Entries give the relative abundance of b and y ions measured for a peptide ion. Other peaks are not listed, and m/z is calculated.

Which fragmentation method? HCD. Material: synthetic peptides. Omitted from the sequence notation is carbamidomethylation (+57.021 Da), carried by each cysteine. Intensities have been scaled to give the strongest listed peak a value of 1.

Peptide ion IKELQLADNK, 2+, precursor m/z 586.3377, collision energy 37
147.113 = 0.220 "y1", 242.186 = 0.310 "b2", 261.156 = 1.000 "y2", 371.229 = 0.370 "b3", 376.183 = 0.350 "y3", 447.220 = 0.510 "y4", 529.796 = 0.300 "y9²⁺", 560.304 = 0.440 "y5", 612.372 = 0.100 "b5", 688.362 = 0.170 "y6"
725.456 = 0.030 "b6", 796.493 = 0.020 "b7", 801.446 = 0.340 "y7", 911.520 = 0.050 "b8", 930.489 = 0.520 "y8", 1058.584 = 0.090 "y9"

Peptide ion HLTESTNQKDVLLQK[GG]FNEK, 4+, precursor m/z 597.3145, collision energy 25
147.113 = 0.190 "y1", 251.150 = 0.310 "b2", 276.155 = 0.080 "y2", 352.198 = 0.080 "b3", 390.198 = 0.270 "y3", 454.235 = 0.160 "y6²⁺", 481.241 = 0.130 "b4", 510.777 = 0.230 "y7²⁺", 537.267 = 0.580 "y4", 568.273 = 0.110 "b5"
577.775 = 0.360 "b10²⁺", 617.330 = 0.140 "b15³⁺", 627.310 = 0.830 "b11²⁺", 666.353 = 0.080 "b16³⁺", 669.320 = 0.090 "b6", 683.852 = 1.000 "b12²⁺", 740.394 = 0.490 "b13²⁺", 747.382 = 0.160 "b18³⁺", 750.397 = 0.090 "y18³⁺", 779.405 = 0.690 "y5"
783.363 = 0.100 "b7", 804.423 = 0.250 "b14²⁺", 859.465 = 0.080 "y13²⁺", 907.463 = 0.460 "y6", 911.422 = 0.130 "b8", 1020.547 = 0.170 "y7"

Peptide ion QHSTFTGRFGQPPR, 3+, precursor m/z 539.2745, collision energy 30
175.119 = 0.030 "y1", 266.125 = 0.040 "b2", 369.224 = 0.030 "y3", 457.751 = 0.030 "y8²⁺", 508.275 = 0.110 "y9²⁺", 554.305 = 0.020 "y5", 581.809 = 0.130 "y10²⁺", 632.333 = 0.230 "y11²⁺", 675.849 = 1.000 "y12²⁺", 701.373 = 0.030 "y6"
744.379 = 0.030 "y13²⁺"

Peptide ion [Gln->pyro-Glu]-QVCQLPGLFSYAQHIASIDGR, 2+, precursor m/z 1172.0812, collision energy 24
175.119 = 0.050 "y1", 232.140 = 0.490 "y2", 347.167 = 0.210 "y3", 371.138 = 0.200 "b3", 460.251 = 0.070 "y4", 499.197 = 0.840 "b4", 547.283 = 0.190 "y5", 612.281 = 0.750 "b5", 618.321 = 0.400 "y6", 731.405 = 0.140 "y7"
766.355 = 0.040 "b7", 866.444 = 1.000 "y16²⁺", 868.464 = 0.210 "y8", 879.439 = 0.100 "b8", 922.986 = 0.140 "y17²⁺", 987.016 = 0.040 "y18²⁺", 996.522 = 0.110 "y9", 1067.031 = 0.090 "y19²⁺", 1067.559 = 0.240 "y10", 1230.623 = 0.080 "y11"
1317.655 = 0.190 "y12", 1347.640 = 0.040 "b12", 1464.723 = 0.170 "y13", 1612.758 = 0.050 "b14", 1725.842 = 0.080 "b15", 1731.881 = 0.450 "y16"

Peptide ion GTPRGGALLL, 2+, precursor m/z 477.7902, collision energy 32
132.102 = 0.240 "y1", 159.076 = 0.030 "b2", 245.186 = 0.150 "y2", 412.230 = 0.030 "b4", 597.310 = 0.190 "b7", 710.394 = 1.000 "b8", 796.504 = 0.200 "y8", 823.478 = 0.270 "b9"

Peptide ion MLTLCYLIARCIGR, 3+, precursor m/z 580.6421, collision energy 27
245.132 = 0.100 "b2", 346.180 = 0.040 "b3", 423.242 = 0.020 "y7²⁺", 479.784 = 0.010 "y8²⁺", 561.316 = 0.060 "y9²⁺", 641.331 = 0.250 "y10²⁺", 697.873 = 0.220 "y11²⁺", 748.397 = 1.000 "y12²⁺", 804.939 = 0.190 "y13²⁺"